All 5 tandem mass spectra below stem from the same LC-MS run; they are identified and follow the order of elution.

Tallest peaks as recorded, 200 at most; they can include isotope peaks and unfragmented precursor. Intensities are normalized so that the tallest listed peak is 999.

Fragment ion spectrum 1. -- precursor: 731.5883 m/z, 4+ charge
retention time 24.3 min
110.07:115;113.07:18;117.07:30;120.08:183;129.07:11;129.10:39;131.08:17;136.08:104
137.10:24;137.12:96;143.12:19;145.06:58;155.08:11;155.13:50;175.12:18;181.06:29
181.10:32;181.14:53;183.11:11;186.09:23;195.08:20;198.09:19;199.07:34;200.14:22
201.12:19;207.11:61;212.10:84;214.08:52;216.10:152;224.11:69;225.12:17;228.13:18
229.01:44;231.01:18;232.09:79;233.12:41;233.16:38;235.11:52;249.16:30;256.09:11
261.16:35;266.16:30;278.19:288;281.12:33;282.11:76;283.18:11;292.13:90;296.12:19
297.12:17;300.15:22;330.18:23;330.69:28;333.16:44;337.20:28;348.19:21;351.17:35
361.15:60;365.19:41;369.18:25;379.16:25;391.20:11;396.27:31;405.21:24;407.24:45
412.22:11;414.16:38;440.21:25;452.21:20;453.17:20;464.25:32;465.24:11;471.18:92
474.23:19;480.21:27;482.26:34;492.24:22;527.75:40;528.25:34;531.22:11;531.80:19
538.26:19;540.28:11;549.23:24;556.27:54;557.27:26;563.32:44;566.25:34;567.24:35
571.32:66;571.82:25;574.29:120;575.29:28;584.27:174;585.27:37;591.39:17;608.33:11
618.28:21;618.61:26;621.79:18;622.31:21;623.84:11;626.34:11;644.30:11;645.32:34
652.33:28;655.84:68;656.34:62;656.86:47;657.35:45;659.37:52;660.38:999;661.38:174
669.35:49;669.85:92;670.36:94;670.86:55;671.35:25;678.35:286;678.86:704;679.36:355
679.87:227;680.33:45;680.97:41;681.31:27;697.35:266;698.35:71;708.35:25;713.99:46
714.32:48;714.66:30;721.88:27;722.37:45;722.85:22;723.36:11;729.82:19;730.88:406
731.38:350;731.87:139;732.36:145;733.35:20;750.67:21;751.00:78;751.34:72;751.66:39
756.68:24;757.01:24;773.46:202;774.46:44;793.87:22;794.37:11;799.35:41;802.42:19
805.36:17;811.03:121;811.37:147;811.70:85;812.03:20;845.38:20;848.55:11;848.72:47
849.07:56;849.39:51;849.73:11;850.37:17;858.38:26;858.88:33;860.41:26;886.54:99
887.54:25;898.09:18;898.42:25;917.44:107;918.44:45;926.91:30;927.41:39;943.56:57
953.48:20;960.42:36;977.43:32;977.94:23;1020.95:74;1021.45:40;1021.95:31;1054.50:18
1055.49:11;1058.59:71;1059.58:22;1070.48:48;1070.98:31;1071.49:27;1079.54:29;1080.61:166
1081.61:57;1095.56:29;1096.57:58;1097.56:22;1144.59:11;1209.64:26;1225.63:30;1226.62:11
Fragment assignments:
m/z 110.07: imm H
m/z 117.07: a2
m/z 120.08: imm F
m/z 136.08: imm Y
m/z 145.06: b2
m/z 175.12: y1
m/z 214.08: b3-H2O
m/z 232.09: b3
m/z 351.17: a4
m/z 361.15: b4-H2O
m/z 379.16: b4
m/z 464.25: a5
m/z 474.23: b5-H2O
m/z 492.24: b5
m/z 527.75: y11(2+)
m/z 528.25: y11(2+) 13C
m/z 574.29: y6
m/z 575.29: y6 13C
m/z 618.28: y18(3+)
m/z 618.61: y18(3+) 13C
m/z 621.79: y13(2+)
m/z 645.32: y7
m/z 680.97: y20(3+)
m/z 713.99: y21(3+)
m/z 714.32: y21(3+) 13C
m/z 714.66: y21(3+) 13C2
m/z 729.82: y15(2+)
m/z 756.68: y22(3+)
m/z 757.01: y22(3+) 13C
m/z 793.87: y16(2+)
m/z 794.37: y16(2+) 13C
m/z 811.03: y23(3+)
m/z 811.37: y23(3+) 13C
m/z 811.70: y23(3+) 13C2
m/z 812.03: y23(3+) 13C3
m/z 848.72: y24(3+)
m/z 849.07: y24(3+) 13C
m/z 849.39: y24(3+) 13C2
m/z 849.73: y24(3+) 13C3
m/z 858.38: y17(2+)
m/z 858.88: y17(2+) 13C
m/z 860.41: y9
m/z 917.44: y10
m/z 918.44: y10 13C
m/z 926.91: y18(2+)
m/z 977.43: y19(2+)
m/z 977.94: y19(2+) 13C
m/z 1020.95: y20(2+)
m/z 1021.45: y20(2+) 13C
m/z 1021.95: y20(2+) 13C2
m/z 1054.50: y11
m/z 1070.48: y21(2+)
m/z 1070.98: y21(2+) 13C
m/z 1071.49: y21(2+) 13C2
Interpretation: SGSFLYQVSTHEQSESTHGQSAPSTGGR as its M+1 isotope (good, 90%)
Modified residues: none

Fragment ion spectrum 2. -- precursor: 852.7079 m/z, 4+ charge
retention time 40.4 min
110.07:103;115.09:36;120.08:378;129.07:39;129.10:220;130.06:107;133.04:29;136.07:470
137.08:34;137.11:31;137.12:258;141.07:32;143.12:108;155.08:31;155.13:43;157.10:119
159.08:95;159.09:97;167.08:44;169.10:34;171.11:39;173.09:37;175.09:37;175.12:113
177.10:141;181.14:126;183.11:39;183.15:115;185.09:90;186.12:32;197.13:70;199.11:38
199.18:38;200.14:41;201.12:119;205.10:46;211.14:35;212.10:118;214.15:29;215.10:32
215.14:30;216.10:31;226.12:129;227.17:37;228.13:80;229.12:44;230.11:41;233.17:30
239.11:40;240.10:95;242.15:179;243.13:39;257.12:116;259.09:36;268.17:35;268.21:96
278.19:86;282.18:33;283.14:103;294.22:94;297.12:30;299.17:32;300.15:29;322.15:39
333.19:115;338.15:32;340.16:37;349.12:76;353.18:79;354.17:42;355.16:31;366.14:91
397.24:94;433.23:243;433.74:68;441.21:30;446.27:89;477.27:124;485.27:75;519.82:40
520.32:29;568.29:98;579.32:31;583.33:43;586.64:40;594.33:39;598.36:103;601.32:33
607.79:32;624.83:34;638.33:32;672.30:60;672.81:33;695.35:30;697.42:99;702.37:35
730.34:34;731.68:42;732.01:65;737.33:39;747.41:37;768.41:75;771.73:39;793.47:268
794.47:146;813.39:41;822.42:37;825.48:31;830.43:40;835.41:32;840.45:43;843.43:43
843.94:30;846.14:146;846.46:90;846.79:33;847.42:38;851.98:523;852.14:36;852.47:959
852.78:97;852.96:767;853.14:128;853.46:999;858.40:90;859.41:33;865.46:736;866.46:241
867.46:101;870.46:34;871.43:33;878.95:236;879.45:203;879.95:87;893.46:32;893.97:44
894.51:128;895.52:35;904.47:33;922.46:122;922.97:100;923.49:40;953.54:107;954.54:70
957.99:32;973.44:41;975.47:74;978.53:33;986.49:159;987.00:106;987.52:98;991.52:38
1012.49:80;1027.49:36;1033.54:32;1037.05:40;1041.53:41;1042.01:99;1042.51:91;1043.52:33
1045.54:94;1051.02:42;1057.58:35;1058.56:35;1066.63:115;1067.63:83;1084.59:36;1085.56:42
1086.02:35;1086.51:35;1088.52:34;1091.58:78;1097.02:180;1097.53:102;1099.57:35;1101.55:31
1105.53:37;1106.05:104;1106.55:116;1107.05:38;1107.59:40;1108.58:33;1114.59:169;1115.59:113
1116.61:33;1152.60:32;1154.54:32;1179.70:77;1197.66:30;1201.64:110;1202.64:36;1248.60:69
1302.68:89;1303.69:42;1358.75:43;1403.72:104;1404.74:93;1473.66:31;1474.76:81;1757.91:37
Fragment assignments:
m/z 110.07: imm H
m/z 136.07: imm Y
m/z 137.08: imm Y 13C
m/z 143.12: a2
m/z 171.11: b2
m/z 175.12: y1
m/z 216.10: int GAS
m/z 257.12: int QGA
m/z 282.18: b3-NH3
m/z 283.14: int PNA
m/z 300.15: int ADI
m/z 333.19: y3
m/z 354.17: int PNAA
m/z 397.24: y7(2+)
m/z 446.27: y4
m/z 477.27: b9(2+)
m/z 485.27: b5
m/z 583.33: y5
m/z 598.36: b6
m/z 601.32: y11(2+)
m/z 697.42: b7
m/z 702.37: y13(2+)
m/z 793.47: y7
m/z 794.47: y7 13C
m/z 825.48: b8
m/z 830.43: y16(2+)
m/z 878.95: y17(2+)
m/z 879.45: y17(2+) 13C
m/z 879.95: y17(2+) 13C2
m/z 894.51: y8
m/z 895.52: y8 13C
m/z 922.46: y18(2+)
m/z 922.97: y18(2+) 13C
m/z 953.54: b9
m/z 954.54: b9 13C
m/z 957.99: y19(2+)
m/z 986.49: y20(2+)
m/z 987.00: y20(2+) 13C
m/z 1041.53: y21-H2O(2+)
m/z 1042.01: y21-NH3(2+)
m/z 1042.51: y21-NH3(2+) 13C
m/z 1057.58: y9
m/z 1066.63: b10
m/z 1067.63: b10 13C
m/z 1105.53: y22-H2O(2+)
m/z 1106.05: y22-NH3(2+)
m/z 1106.55: y22-NH3(2+) 13C
m/z 1107.05: y22-NH3(2+) 13C2
m/z 1114.59: y10
m/z 1115.59: y10 13C
m/z 1179.70: b11
m/z 1201.64: y11
m/z 1202.64: y11 13C
m/z 1302.68: y12
m/z 1303.69: y12 13C
m/z 1403.72: y13
m/z 1474.76: y14
Interpretation: LGKADIVQQLLQQGASPNAATTSGYTPLHLSAR as its M+1 isotope (good, 85%); anything else (speculative, 15%)
Modified residues: none

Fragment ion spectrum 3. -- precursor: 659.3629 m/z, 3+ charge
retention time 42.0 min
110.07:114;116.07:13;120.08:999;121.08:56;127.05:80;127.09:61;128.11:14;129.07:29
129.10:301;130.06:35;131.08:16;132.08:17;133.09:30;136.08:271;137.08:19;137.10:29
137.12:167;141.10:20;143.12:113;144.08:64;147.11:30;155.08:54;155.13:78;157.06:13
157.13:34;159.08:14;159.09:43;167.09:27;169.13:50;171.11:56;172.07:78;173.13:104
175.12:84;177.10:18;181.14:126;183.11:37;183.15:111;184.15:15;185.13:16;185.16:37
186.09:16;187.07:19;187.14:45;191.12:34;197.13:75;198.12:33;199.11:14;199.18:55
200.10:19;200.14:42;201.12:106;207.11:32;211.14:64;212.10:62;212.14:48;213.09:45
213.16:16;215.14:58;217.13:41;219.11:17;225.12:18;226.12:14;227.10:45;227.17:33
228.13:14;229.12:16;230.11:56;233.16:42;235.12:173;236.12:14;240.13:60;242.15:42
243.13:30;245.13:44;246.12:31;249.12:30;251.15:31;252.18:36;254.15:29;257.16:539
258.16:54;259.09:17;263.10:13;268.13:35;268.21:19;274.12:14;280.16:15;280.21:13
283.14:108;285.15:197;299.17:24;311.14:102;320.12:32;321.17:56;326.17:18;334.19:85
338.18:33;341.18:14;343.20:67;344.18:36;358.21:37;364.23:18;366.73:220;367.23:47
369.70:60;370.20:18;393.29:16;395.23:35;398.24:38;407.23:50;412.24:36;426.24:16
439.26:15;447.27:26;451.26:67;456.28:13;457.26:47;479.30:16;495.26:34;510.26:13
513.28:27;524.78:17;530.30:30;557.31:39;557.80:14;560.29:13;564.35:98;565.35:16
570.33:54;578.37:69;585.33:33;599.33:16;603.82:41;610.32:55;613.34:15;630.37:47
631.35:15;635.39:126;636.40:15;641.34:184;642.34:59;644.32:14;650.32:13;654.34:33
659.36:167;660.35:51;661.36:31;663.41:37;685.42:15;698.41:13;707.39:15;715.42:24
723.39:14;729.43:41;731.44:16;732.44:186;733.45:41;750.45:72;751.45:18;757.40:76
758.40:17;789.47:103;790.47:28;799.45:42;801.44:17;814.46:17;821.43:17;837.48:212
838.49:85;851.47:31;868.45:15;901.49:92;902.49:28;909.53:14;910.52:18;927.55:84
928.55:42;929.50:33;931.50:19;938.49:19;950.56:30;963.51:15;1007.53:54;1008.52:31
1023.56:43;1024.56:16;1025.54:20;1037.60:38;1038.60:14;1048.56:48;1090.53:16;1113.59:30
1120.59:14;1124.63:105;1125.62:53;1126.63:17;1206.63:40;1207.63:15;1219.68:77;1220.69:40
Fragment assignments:
m/z 120.08: b2-NH3(2+)
m/z 136.08: imm Y
m/z 137.08: imm Y 13C
m/z 175.12: y1
m/z 321.17: b5(2+)
m/z 338.18: y2
m/z 366.73: y6-H2O(2+)
m/z 367.23: y6-H2O(2+) 13C
m/z 369.70: b6(2+)
m/z 370.20: b6(2+) 13C
m/z 426.24: b7(2+)
m/z 451.26: y3
m/z 495.26: b4-H2O
m/z 513.28: b4
m/z 564.35: y4
m/z 565.35: y4 13C
m/z 613.34: a5
m/z 641.34: b5
m/z 642.34: b5 13C
m/z 663.41: y5
m/z 723.39: y13-NH3(2+)
m/z 732.44: y6-H2O
m/z 733.45: y6-H2O 13C
m/z 750.45: y6
m/z 751.45: y6 13C
m/z 837.48: y7
m/z 838.49: y7 13C
m/z 851.47: b7
m/z 929.50: y16-H2O(2+)
m/z 938.49: b8
m/z 950.56: y8
m/z 1007.53: b9-H2O
m/z 1008.52: b9-H2O 13C
m/z 1025.54: b9
m/z 1037.60: y9
m/z 1038.60: y9 13C
m/z 1120.59: b10-H2O
m/z 1124.63: y10
m/z 1219.68: y11-H2O
m/z 1220.69: y11-H2O 13C
Interpretation: VREQQPLSSLSSVLLYR as its M+1 isotope (good, 90%)
Modified residues: none

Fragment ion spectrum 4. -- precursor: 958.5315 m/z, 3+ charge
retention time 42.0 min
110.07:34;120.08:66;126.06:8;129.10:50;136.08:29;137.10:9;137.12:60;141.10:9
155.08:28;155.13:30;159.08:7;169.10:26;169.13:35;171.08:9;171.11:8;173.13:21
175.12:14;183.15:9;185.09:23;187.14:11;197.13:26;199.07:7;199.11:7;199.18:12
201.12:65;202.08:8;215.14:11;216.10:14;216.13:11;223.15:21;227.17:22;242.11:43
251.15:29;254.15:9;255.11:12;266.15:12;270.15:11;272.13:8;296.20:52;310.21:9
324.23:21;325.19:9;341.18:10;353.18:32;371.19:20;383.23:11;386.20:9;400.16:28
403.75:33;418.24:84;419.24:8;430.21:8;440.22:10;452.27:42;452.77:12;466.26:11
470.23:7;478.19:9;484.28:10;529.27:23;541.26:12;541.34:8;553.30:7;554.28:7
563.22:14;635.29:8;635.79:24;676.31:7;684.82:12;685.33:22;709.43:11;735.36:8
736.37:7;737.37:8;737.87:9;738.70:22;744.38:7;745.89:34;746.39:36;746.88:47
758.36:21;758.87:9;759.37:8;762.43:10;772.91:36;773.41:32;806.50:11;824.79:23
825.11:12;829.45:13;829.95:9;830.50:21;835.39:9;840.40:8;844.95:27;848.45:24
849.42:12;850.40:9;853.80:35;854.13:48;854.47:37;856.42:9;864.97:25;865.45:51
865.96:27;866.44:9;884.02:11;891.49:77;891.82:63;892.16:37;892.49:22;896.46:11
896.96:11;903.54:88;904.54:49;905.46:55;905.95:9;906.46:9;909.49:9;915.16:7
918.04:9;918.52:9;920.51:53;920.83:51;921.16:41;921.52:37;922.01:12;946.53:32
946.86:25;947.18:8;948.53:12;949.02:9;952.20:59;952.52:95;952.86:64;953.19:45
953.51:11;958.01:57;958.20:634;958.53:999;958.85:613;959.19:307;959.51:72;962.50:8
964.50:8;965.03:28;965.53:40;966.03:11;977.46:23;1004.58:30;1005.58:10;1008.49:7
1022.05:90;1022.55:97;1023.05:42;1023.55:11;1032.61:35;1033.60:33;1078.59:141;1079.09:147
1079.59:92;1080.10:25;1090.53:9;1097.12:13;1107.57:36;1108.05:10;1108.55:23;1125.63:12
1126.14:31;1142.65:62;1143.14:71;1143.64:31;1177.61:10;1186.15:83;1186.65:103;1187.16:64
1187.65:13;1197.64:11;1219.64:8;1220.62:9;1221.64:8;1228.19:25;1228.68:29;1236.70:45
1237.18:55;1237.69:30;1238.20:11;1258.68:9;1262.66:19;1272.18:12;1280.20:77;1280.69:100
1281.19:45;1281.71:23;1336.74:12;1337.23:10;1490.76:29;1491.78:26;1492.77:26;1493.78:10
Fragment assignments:
m/z 173.13: a2
m/z 175.12: y1
m/z 201.12: b2
m/z 296.20: b3-H2O
m/z 383.23: b4-H2O
m/z 386.20: int NSLA
m/z 418.24: y4
m/z 419.24: y4 13C
m/z 484.28: b5-H2O
m/z 772.91: y15(2+)
m/z 773.41: y15(2+) 13C
m/z 829.45: y16(2+)
m/z 829.95: y16(2+) 13C
m/z 830.50: b8
m/z 835.39: y8
m/z 853.80: y25(3+)
m/z 864.97: y17(2+)
m/z 891.49: y26(3+)
m/z 891.82: y26(3+) 13C
m/z 892.16: y26(3+) 13C2
m/z 920.51: y27(3+)
m/z 920.83: y27(3+) 13C
m/z 921.16: y27(3+) 13C2
m/z 952.20: precursor-H2O(3+)
m/z 958.20: precursor(3+)
m/z 958.53: precursor(3+) 13C
m/z 965.03: y19(2+)
m/z 965.53: y19(2+) 13C
m/z 966.03: y19(2+) 13C2
m/z 977.46: y10
m/z 1022.05: y20(2+)
m/z 1022.55: y20(2+) 13C
m/z 1023.05: y20(2+) 13C2
m/z 1023.55: y20(2+) 13C3
m/z 1078.59: y21(2+)
m/z 1079.09: y21(2+) 13C
m/z 1079.59: y21(2+) 13C2
m/z 1080.10: y21(2+) 13C3
m/z 1090.53: y11
m/z 1142.65: y22(2+)
m/z 1186.15: y23(2+)
m/z 1186.65: y23(2+) 13C
m/z 1187.16: y23(2+) 13C2
m/z 1228.19: b24(2+)
m/z 1236.70: y24(2+)
m/z 1280.20: y25(2+)
m/z 1280.69: y25(2+) 13C
m/z 1281.19: y25(2+) 13C2
m/z 1336.74: y26(2+)
Interpretation: LSLSTSKLNSLAIGLRQIAASSQDSVGR as its M+1 isotope (good, 90%)
Modified residues: none

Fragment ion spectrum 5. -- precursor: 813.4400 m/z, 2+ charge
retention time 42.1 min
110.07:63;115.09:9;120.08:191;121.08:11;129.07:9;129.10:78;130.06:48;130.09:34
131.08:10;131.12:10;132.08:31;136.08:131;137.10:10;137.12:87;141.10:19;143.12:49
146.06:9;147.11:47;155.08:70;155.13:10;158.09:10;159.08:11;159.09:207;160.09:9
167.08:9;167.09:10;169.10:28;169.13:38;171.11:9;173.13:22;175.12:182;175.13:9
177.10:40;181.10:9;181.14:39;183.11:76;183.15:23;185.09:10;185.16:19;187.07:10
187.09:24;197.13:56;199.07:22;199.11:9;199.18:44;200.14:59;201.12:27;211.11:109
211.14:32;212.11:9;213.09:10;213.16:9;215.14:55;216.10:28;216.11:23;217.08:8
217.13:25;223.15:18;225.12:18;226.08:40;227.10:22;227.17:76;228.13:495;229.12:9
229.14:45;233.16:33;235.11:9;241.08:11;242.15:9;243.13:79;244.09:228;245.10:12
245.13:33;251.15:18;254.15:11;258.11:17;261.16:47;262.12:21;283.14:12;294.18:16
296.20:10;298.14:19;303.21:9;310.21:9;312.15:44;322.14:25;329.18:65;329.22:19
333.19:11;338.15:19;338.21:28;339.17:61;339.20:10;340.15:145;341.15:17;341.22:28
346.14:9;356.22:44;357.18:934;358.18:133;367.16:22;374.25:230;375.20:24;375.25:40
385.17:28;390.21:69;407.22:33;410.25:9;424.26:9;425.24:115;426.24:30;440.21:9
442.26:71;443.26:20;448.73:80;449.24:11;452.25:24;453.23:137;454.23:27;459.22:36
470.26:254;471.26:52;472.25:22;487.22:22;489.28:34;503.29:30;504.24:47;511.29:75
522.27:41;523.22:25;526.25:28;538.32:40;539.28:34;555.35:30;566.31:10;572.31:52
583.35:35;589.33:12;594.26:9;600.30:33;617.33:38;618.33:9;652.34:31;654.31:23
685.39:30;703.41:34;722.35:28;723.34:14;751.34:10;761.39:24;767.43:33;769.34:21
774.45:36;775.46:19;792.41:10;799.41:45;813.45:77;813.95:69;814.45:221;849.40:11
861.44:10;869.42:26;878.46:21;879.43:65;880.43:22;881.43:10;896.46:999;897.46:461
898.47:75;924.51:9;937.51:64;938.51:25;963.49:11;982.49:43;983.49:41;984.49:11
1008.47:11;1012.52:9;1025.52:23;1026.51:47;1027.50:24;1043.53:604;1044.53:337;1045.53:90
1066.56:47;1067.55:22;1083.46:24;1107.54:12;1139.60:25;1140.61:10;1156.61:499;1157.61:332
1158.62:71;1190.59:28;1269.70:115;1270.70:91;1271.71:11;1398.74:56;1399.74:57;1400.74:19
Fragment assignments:
m/z 120.08: imm F
m/z 121.08: imm F 13C
m/z 136.08: imm Y
m/z 158.09: y1-NH3
m/z 159.08: int DA-CO
m/z 175.12: y1
m/z 187.07: int DA
m/z 199.18: int IL-CO
m/z 200.14: a2
m/z 211.11: b2-NH3
m/z 215.14: int EI-CO
m/z 216.10: int NE-CO
m/z 217.13: int FP-CO
m/z 225.12: int EI-H2O
m/z 226.08: int NE-H2O
m/z 227.17: int IL
m/z 228.13: b2
m/z 229.14: b2 13C
m/z 233.16: int LF-CO
m/z 243.13: int EI
m/z 244.09: int NE
m/z 245.10: int NE 13C
m/z 245.13: int FP
m/z 261.16: int LF
m/z 303.21: y2
m/z 329.18: a3
m/z 338.21: int EIL-H2O
m/z 339.17: b3-H2O
m/z 340.15: b3-NH3
m/z 341.15: b3-NH3 13C
m/z 356.22: int EIL
m/z 357.18: b3
m/z 358.18: b3 13C
m/z 374.25: y3
m/z 375.25: y3 13C
m/z 442.26: a4
m/z 443.26: a4 13C
m/z 448.73: y7(2+)
m/z 449.24: y7(2+) 13C
m/z 452.25: b4-H2O
m/z 453.23: b4-NH3
m/z 454.23: b4-NH3 13C
m/z 470.26: b4
m/z 471.26: y4-H2O
m/z 472.25: y4-NH3
m/z 489.28: y4
m/z 522.27: y8(2+)
m/z 523.22: int PFYD
m/z 555.35: a5
m/z 566.31: b5-NH3
m/z 583.35: b5
m/z 594.26: int PFYDA
m/z 652.34: y5
m/z 722.35: int PFYDAK
m/z 799.41: y6
m/z 878.46: y7-H2O
m/z 879.43: y7-NH3
m/z 896.46: y7
m/z 897.46: y7 13C
m/z 898.47: y7 13C2
m/z 1025.52: y8-H2O
m/z 1026.51: y8-NH3
m/z 1027.50: y8-NH3 13C
m/z 1043.53: y8
m/z 1044.53: y8 13C
m/z 1045.53: y8 13C2
m/z 1139.60: y9-NH3
m/z 1156.61: y9
m/z 1157.61: y9 13C
m/z 1158.62: y9 13C2
m/z 1269.70: y10
m/z 1270.70: y10 13C
m/z 1271.71: y10 13C2
m/z 1398.74: y11
m/z 1399.74: y11 13C
m/z 1400.74: y11 13C2
Interpretation: LNEILFPFYDAKR (firm, 99%)
Modified residues: none

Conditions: The origin of the sample is Homo sapiens. Recorded for this sample: material: primary proximal tubular epithelial cells; method: SILAC spike-in (heavy reference), Q Exactive. Method used for fragmentation: HCD.